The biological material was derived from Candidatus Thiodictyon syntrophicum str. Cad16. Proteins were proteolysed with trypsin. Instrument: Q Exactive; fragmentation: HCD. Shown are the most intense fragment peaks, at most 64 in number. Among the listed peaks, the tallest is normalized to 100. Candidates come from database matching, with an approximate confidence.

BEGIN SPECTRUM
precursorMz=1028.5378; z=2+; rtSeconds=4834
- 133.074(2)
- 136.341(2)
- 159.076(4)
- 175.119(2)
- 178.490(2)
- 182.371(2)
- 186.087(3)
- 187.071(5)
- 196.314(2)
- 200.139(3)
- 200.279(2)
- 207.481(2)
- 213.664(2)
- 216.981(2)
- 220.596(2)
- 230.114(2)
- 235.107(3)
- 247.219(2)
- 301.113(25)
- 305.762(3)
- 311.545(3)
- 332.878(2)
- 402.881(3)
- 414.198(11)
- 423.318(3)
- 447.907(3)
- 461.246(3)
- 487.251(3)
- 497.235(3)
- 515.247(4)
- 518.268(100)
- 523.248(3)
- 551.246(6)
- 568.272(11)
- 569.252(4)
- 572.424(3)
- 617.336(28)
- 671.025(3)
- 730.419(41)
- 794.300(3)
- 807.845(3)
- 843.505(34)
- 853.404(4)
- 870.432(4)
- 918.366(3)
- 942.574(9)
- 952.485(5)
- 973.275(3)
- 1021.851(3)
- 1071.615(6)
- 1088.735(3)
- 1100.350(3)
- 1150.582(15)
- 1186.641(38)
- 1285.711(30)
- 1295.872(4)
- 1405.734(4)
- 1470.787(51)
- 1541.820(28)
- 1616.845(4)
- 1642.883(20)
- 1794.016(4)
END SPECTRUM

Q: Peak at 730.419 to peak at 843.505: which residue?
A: The spacing of 113.086 matches leucine or isoleucine (L/I), whose residue mass is 113.084.

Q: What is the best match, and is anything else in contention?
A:
- DANLTAGQVDEVILVGGQTR (prob. 99%)

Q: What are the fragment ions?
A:
y5 518.268
y14 1470.787
y7 730.419
y11 1186.641
y8 843.505
y12 1285.711
y6 617.336
y15 1541.820
b3 301.113
y16 1642.883
b6-H2O 568.272
b4 414.198
y9 942.574
y10 1071.615
b2 187.071
b6-NH3 569.252
b9-NH3 853.404
a2 159.076
b5 515.247
b9 870.432
b5-H2O 497.235
y4 461.246
a5 487.251
int AN 186.087
y1 175.119
int QT 230.114

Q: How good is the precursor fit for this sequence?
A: Taking 1028.5371 as the calculated m/z, the error equals +0.7 ppm.

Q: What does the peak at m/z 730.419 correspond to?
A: Assignment for m/z 730.419: y7, i.e. the last 7 residues (LVGGQTR), charge 1+.

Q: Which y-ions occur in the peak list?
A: y1, y4, y5, y6, y7, y8, y9, y10, y11, y12, y14, y15 and y16.

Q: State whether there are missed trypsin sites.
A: The peptide contains none.